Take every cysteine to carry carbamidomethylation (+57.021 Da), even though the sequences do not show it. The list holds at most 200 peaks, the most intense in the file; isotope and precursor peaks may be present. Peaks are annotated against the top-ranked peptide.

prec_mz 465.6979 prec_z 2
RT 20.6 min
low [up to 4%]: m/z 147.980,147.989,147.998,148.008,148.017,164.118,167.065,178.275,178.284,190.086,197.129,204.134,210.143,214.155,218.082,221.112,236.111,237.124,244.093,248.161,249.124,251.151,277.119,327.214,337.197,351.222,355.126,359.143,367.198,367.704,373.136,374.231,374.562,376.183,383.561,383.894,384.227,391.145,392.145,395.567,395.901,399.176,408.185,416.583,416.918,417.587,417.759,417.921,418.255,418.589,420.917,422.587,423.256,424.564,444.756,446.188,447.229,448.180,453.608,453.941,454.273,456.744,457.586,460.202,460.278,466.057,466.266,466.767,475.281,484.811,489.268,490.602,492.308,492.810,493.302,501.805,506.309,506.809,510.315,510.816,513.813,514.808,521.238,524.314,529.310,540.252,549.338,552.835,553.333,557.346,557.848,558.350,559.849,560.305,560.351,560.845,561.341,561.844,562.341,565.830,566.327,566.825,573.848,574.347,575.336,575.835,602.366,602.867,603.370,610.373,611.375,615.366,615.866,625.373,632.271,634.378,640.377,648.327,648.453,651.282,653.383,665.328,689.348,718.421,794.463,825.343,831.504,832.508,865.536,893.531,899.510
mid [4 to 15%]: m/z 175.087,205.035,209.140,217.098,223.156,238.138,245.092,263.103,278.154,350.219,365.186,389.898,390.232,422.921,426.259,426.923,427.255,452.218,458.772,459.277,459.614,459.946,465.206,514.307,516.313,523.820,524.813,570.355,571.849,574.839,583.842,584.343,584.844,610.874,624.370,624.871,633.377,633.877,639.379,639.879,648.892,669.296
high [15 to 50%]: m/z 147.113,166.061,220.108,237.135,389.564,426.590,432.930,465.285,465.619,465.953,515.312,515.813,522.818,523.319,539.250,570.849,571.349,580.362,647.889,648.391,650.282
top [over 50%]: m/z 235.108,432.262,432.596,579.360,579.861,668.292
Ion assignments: 147.11 -> y1; 235.11 -> a2; 236.11 -> a2 M+1; 245.09 -> b2-H2O; 263.10 -> b2; 278.15 -> y2; 365.19 -> y3; 391.15 -> int ESSS; 392.15 -> b3; 399.18 -> y7-H2O²⁺; 408.19 -> y7²⁺; 452.22 -> y4; 521.24 -> y5-H2O; 539.25 -> y5; 540.25 -> y5 M+1; 650.28 -> y6-H2O; 651.28 -> y6-H2O M+1; 668.29 -> y6; 669.30 -> y6 M+1
Best hit: DFESSSMK 0.99
Modified residues: none
Formula: C38H59N9O16S
Explained intensity: 18%
Bond coverage: 7 of 7

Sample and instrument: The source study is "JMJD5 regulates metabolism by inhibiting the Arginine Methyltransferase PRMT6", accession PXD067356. The study covers Homo sapiens and Mus musculus. Sample details: genotype: JMJD5 catalytically dead mutant. Digestion: trypsin. Acquired on Orbitrap Fusion Lumos with HCD.